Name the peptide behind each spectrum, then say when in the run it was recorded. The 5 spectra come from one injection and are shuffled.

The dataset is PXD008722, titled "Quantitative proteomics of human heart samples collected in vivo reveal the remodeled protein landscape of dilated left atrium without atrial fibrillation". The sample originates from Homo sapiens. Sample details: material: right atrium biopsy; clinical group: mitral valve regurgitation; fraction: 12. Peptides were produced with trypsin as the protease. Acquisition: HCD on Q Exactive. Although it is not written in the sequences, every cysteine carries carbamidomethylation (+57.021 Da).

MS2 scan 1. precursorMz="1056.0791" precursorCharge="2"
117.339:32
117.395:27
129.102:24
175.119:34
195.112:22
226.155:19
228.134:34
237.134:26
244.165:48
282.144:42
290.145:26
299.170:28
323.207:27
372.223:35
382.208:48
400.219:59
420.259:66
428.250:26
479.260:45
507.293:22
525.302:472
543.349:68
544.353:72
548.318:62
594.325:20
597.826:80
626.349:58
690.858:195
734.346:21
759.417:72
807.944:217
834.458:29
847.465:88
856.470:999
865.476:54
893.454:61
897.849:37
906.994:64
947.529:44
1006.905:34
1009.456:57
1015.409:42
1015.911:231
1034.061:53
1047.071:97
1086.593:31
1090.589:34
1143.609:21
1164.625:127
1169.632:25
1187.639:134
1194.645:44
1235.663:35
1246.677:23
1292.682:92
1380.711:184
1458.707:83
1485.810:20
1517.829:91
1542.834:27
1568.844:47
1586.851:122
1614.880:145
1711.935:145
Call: GGLATPPPKGAPTTPAATPPSPK - 0.99
Fragment matches: 244.165 -> y2, 428.250 -> y4, 525.302 -> y5, 626.349 -> y6, 865.476 -> y9, 1164.625 -> y12, 1235.663 -> y13, 1292.682 -> y14, 1517.829 -> y16, 759.417 -> y16²⁺, 1614.880 -> y17, 807.944 -> y17²⁺, 1711.935 -> y18, 856.470 -> y18²⁺, 906.994 -> y19²⁺, 228.134 -> b3, 299.170 -> b4, 400.219 -> b5, 594.325 -> b7, 947.529 -> b11, 1246.677 -> b14, 1485.810 -> b17, 1586.851 -> b18, 129.102 -> y1-H2O, 226.155 -> y2-H2O, 507.293 -> y5-H2O, 847.465 -> y9-H2O, 382.208 -> b5-H2O, 479.260 -> b6-H2O, 1568.844 -> b18-H2O, 372.223 -> a5, 1047.071 -> prec-H2O²⁺, 195.112 -> PP internal, 282.144 -> PPS internal, 323.207 -> PPK internal, 420.259 -> PPPK internal, 548.318 -> PPPKGA internal
Retention time: 27.5 min

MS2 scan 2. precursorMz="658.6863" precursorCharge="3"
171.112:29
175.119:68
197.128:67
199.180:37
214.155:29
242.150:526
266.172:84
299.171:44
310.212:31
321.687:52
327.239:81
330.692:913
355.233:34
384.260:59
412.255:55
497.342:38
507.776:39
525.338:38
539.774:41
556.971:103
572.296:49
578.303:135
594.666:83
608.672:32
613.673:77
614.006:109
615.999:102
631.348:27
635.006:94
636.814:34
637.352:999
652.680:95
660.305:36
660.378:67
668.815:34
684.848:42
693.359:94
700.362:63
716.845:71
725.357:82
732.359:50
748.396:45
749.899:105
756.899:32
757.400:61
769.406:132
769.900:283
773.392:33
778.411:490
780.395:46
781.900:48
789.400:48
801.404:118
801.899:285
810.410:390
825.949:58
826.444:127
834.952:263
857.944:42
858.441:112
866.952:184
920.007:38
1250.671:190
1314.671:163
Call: AGLLGLLEEM[+15.9949]RDERLSR - 0.99
Fragment matches: 175.119 -> y1, 266.172 -> y4²⁺, 660.378 -> y5, 330.692 -> y5²⁺, 539.774 -> y8²⁺, 668.815 -> y10²⁺, 725.357 -> y11²⁺, 781.900 -> y12²⁺, 810.410 -> y13²⁺, 866.952 -> y14²⁺, 578.303 -> y14³⁺, 615.999 -> y15³⁺, 635.006 -> y16³⁺, 242.150 -> b3, 355.233 -> b4, 412.255 -> b5, 525.338 -> b6, 1314.671 -> b12, 321.687 -> y5-H2O²⁺, 757.400 -> y6-H2O, 507.776 -> y8-CH4SO²⁺, 636.814 -> y10-CH4SO²⁺, 660.305 -> y10-NH3²⁺, 693.359 -> y11-CH4SO²⁺, 716.845 -> y11-NH3²⁺, 749.899 -> y12-CH4SO²⁺, 773.392 -> y12-NH3²⁺, 778.411 -> y13-CH4SO²⁺, 801.404 -> y13-H2O²⁺, 801.899 -> y13-NH3²⁺, 834.952 -> y14-CH4SO²⁺, 857.944 -> y14-H2O²⁺, 858.441 -> y14-NH3²⁺, 1250.671 -> b12-CH4SO, 214.155 -> a3, 327.239 -> a4, 384.260 -> a5, 497.342 -> a6, 637.352 -> prec-CH4SO³⁺, 652.680 -> prec-H2O³⁺, 171.112 -> GL internal
Retention time: 49.5 min

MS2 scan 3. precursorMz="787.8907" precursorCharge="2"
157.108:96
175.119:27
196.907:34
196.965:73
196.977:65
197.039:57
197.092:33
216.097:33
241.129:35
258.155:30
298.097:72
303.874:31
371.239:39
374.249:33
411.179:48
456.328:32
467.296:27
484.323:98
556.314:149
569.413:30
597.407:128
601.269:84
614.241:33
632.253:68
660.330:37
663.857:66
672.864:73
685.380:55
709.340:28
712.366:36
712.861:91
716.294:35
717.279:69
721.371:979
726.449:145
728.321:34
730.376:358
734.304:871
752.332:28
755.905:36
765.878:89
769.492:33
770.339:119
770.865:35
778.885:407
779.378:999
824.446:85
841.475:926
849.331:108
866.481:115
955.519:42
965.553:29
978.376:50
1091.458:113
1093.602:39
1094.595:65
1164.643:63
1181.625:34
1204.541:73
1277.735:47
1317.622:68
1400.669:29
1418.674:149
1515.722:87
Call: RTIIIEDNRSQDD - 0.99
Fragment matches: 734.304 -> y6, 849.331 -> y7, 978.376 -> y8, 1091.458 -> y9, 1204.541 -> y10, 1317.622 -> y11, 1418.674 -> y12, 258.155 -> b2, 371.239 -> b3, 484.323 -> b4, 597.407 -> b5, 726.449 -> b6, 841.475 -> b7, 955.519 -> b8, 556.314 -> b9²⁺, 663.857 -> b11²⁺, 721.371 -> b12²⁺, 716.294 -> y6-H2O, 717.279 -> y6-NH3, 1400.669 -> y12-H2O, 241.129 -> b2-NH3, 467.296 -> b4-NH3, 824.446 -> b7-NH3, 1093.602 -> b9-H2O, 1094.595 -> b9-NH3, 1181.625 -> b10-NH3, 712.366 -> b12-H2O²⁺, 712.861 -> b12-NH3²⁺, 456.328 -> a4, 569.413 -> a5, 778.885 -> prec-H2O²⁺, 779.378 -> prec-NH3²⁺, 216.097 -> SQ internal
Retention time: 18.8 min

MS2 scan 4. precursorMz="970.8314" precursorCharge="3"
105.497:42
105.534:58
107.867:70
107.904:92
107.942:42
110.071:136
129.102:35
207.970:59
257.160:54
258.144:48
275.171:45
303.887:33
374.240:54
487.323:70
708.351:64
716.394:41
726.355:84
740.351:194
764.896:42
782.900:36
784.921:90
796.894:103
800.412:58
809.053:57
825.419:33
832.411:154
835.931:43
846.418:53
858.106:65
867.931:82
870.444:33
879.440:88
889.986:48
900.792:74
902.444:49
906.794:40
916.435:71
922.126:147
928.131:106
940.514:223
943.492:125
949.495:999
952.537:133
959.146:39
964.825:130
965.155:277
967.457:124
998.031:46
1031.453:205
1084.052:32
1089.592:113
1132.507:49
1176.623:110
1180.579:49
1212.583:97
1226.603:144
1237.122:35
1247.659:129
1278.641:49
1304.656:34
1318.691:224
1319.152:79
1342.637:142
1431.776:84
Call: INVM[+15.9949]NRGDDTPLHLAASHGHRDIVQK - 0.99
Fragment matches: 275.171 -> y2, 374.240 -> y3, 487.323 -> y4, 952.537 -> y8, 1089.592 -> y9, 1176.623 -> y10, 1247.659 -> y11, 1318.691 -> y12, 1431.776 -> y13, 716.394 -> y13²⁺, 784.921 -> y14²⁺, 889.986 -> y16²⁺, 940.514 -> y17²⁺, 998.031 -> y18²⁺, 1084.052 -> y20²⁺, 916.435 -> b8, 1031.453 -> b9, 1132.507 -> b10, 1342.637 -> b12, 740.351 -> b13²⁺, 796.894 -> b14²⁺, 832.411 -> b15²⁺, 867.931 -> b16²⁺, 1212.583 -> b22²⁺, 129.102 -> y1-H2O, 257.160 -> y2-H2O, 258.144 -> y2-NH3, 967.457 -> b9-CH4SO, 1278.641 -> b12-CH4SO, 902.444 -> b17-H2O²⁺, 949.495 -> prec-CH4SO³⁺, 964.825 -> prec-H2O³⁺, 965.155 -> prec-NH3³⁺, 110.071 -> imm. H
Retention time: 24.9 min

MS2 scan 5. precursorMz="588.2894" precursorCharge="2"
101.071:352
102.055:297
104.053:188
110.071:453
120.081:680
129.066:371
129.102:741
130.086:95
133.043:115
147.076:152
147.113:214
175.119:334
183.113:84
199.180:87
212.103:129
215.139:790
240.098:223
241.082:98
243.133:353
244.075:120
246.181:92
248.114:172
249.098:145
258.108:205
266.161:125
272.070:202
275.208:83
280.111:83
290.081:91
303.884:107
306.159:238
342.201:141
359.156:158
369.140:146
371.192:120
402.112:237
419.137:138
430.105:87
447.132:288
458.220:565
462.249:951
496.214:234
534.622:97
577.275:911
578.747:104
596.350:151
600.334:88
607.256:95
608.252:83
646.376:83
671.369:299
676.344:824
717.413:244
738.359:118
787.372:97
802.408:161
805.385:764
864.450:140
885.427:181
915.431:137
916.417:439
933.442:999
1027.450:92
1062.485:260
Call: LEQEVDGVMR - 0.99
Fragment matches: 175.119 -> y1, 306.159 -> y2, 462.249 -> y4, 577.275 -> y5, 676.344 -> y6, 805.385 -> y7, 933.442 -> y8, 1062.485 -> y9, 243.133 -> b2, 371.192 -> b3, 787.372 -> y7-H2O, 915.431 -> y8-H2O, 916.417 -> y8-NH3, 458.220 -> y8-H2O²⁺, 215.139 -> a2, 240.098 -> EQ-H2O internal, 258.108 -> EQ internal, 101.071 -> imm. Q, 102.055 -> imm. E, 104.053 -> imm. M
Retention time: 25.7 min